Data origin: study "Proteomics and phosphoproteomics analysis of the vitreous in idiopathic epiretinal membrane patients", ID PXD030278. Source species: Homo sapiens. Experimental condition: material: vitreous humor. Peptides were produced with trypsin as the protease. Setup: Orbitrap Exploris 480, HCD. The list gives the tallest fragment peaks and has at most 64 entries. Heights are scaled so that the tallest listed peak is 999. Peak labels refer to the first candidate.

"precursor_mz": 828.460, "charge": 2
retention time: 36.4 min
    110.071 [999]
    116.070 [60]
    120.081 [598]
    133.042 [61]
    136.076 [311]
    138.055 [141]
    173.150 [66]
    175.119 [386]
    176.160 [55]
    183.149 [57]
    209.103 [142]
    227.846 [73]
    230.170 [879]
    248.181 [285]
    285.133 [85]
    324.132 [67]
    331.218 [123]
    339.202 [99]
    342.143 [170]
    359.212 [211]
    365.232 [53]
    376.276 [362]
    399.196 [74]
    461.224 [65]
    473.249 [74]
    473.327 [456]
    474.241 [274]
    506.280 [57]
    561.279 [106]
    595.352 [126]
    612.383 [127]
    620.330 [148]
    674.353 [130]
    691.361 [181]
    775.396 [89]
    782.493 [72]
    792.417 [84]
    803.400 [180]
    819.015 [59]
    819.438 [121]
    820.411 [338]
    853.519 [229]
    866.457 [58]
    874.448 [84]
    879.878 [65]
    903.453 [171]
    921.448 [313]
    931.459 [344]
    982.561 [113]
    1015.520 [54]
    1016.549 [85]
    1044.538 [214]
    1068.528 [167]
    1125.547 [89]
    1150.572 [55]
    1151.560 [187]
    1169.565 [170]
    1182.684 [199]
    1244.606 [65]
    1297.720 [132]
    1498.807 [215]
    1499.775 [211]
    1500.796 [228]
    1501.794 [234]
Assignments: 175.12 -> y1; 612.38 -> y5; 782.49 -> y7; 853.52 -> y8; 982.56 -> y9; 1182.68 -> y11; 1297.72 -> y12; 359.21 -> b1; 474.24 -> b2; 561.28 -> b3; 674.35 -> b4; 803.40 -> b5; 874.45 -> b6; 931.46 -> b7; 1044.54 -> b8; 595.35 -> y5-NH3; 331.22 -> a1; 1016.55 -> a8; 339.20 -> PLQ internal; 230.17 -> cleaved tag
Candidates, best first:
1. [TMT6plex]-EDSLEAGLPLQVR: confident, 99%
Mods: a TMT 6/10/11-plex tag on the N-terminus | Elemental formula: C69[13C]4H123N18[15N]O24 | Protein match: Chromogranin-A (CHGA, P10645) | Protein's organism: Homo sapiens